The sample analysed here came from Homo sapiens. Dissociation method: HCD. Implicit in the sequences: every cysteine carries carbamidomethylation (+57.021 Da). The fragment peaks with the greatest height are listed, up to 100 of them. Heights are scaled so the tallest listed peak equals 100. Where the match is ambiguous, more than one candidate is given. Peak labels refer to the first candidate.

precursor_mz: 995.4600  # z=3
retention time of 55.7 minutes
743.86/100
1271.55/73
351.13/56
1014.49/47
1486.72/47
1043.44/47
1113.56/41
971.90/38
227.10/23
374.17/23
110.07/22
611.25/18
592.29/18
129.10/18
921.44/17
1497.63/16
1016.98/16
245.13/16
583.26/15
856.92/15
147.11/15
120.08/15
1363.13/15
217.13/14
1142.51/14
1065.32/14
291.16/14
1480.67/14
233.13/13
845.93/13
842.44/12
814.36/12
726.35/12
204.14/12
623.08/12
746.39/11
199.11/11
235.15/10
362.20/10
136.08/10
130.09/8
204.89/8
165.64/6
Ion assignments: y14++ at 743.86, y10 at 1014.49, y14 at 1486.72, y11 at 1113.56, int. EP at 227.10, int. EPF at 374.17, Imm-H at 110.07, y6 at 592.29, y1-H2O at 129.10, y17++ at 921.44, int. PF at 245.13, y16++ at 856.92, y1 at 147.11, Imm-F at 120.08, int. PF-CO at 217.13, y3 at 291.16, b13-H2O at 1480.67, y8 at 842.44, y2 at 204.14, int. EP-CO at 199.11, y4 at 362.20, Imm-Y at 136.08, y1-NH3 at 130.09
Match: VDHPYLFDGVEPEPFEVGDHLTEASGK
Probability: 90%
Mods: none
Chemical formula: C135H194N32O45
Theoretical neutral mass: 2983.3876 Da
Precursor error: -9.8 ppm
Bond coverage: 11 of 26
From protein: Chromodomain-helicase-DNA-binding protein 1-like (CHD1L, Q86WJ1)
Position in protein: 322-348
Species: Homo sapiens
Residues the ladder does not order: V1-V10, P12-E13, P14-E16, G18-D19, H20-L21, T22-E23